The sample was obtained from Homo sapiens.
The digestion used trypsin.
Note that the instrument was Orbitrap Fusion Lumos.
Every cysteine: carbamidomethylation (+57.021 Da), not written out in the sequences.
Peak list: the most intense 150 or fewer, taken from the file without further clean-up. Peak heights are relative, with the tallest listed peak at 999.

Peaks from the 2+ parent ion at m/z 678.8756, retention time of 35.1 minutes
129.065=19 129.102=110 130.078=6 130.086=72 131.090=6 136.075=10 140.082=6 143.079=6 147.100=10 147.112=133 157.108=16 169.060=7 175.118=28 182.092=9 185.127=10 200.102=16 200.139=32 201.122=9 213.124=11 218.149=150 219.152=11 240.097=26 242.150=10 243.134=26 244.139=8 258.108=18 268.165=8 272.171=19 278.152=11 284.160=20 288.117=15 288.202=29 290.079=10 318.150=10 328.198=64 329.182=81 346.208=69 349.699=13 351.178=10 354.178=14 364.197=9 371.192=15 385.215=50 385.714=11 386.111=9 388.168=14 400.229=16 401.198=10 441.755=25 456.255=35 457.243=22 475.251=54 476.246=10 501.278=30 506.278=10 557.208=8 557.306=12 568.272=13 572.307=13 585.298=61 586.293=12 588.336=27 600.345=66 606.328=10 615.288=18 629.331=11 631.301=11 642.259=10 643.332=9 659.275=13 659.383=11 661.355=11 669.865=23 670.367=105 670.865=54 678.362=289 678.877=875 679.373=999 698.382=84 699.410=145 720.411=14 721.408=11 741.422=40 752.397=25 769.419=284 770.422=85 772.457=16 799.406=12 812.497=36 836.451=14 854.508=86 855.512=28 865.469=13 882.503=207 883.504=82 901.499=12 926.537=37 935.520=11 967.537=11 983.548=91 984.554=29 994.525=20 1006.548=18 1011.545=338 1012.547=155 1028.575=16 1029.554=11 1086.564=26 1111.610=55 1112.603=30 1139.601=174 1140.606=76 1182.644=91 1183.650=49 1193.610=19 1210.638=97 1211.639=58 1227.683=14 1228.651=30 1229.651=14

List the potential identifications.
RVAEELALEQAK
P(correct): 0.99

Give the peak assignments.
y1 (147.112) | y2 (218.149) | y3 (346.208) | y4 (475.251) | y5 (588.336) | y7 (772.457) | y8 (901.499) | b4 (456.255) | b5 (585.298) | b6 (698.382) | b6++ (349.699) | b7 (769.419) | b7++ (385.215) | b8 (882.503) | b8++ (441.755) | b9 (1011.545) | b9++ (506.278) | b10 (1139.601) | b11 (1210.638) | y1-H2O (129.102) | y1-NH3 (130.086) | y2-H2O (200.139) | y2-NH3 (201.122) | y3-H2O (328.198) | y3-NH3 (329.182) | y4-H2O (457.243) | y11-H2O (1182.644) | b5-NH3 (568.272) | b7-NH3 (752.397) | b8-NH3 (865.469) | b9-NH3 (994.525) | b11-NH3 (1193.610) | a5 (557.306) | a7 (741.422) | a8 (854.508) | a9 (983.548) | a10 (1111.610) | precursor-H2O++ (669.865) | precursor-NH3++ (670.367) | precursor++ (678.877) | int(LA) (185.127) | int(QA) (200.102) | int(EQ-H2O) (240.097) | int(EL) (243.134) | int(EQ) (258.108) | int(LEQ) (371.192) | y1-NH3 13C (131.090) | y2 13C (219.152) | int(EL) 13C (244.139) | b7++ 13C (385.714) | precursor-NH3++ 13C (670.865) | precursor++ 13C (679.373) | b7 13C (770.422) | a8 13C (855.512) | b8 13C (883.504) | a9 13C (984.554) | b9 13C (1012.547) | b10 13C (1140.606) | y11-H2O 13C (1183.650) | b11 13C (1211.639)

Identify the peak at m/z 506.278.
Identity of m/z 506.278: b9++ - the first 9 residues (RVAEELALE), charge 2+.

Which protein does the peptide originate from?
MICOS complex subunit MIC19 (CHCHD3, Q9NX63), residues 65 to 76.

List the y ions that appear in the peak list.
y1, y2, y3, y4, y5, y7 and y8.